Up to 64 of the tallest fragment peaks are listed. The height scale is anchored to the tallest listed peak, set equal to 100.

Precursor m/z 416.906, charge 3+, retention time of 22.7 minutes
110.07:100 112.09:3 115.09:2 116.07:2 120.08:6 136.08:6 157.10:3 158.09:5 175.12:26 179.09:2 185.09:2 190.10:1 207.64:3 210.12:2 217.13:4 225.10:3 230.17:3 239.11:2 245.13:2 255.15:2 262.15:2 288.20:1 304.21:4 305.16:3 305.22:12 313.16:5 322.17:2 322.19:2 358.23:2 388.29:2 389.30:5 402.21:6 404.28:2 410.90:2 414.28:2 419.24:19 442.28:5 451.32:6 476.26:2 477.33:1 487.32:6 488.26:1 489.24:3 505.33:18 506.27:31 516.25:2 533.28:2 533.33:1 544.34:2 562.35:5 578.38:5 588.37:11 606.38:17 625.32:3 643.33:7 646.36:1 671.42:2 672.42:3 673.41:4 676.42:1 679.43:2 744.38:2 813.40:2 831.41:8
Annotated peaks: 110.07 (imm H), 112.09 (imm R-17), 120.08 (imm F), 157.10 (int(SP-28)), 158.09 (y1-17), 175.12 (y1), 185.09 (int(SP)), 210.12 (y3(2+)), 225.10 (int(HS)), 239.11 (int(TH)), 245.13 (y4-17(2+)), 305.16 (y2-17), 305.22 (whole tag), 313.16 (y5-18(2+)), 322.17 (y5(2+)), 322.19 (y2), 402.21 (y3-17), 410.90 (p-18(3+)), 419.24 (y3), 477.33 (a2), 487.32 (b2-18), 488.26 (y4-18), 489.24 (y4-17), 505.33 (b2), 506.27 (y4), 578.38 (a3), 588.37 (b3-18), 606.38 (b3), 625.32 (y5-18), 643.33 (y5), 744.38 (y6), 813.40 (y7-18), 831.41 (y7)
Hits: {"[+304.2071]-LSTHSPFR": "99%"}
Modified residues: a TMTpro tag on the N-terminus; Calculated mass: 1247.6947 Da; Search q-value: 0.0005; From protein: Protein 4.1 (EPB41, P11171); Protein's organism: Homo sapiens; Neutral mass: 1247.696 Da; Stretches of unproven order: none

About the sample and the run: The material is from Homo sapiens. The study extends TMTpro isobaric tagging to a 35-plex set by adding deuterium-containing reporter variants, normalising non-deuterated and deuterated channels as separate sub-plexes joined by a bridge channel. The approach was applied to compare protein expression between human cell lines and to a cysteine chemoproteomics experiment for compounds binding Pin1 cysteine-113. For digestion, trypsin was used. The method of fragmentation was HCD.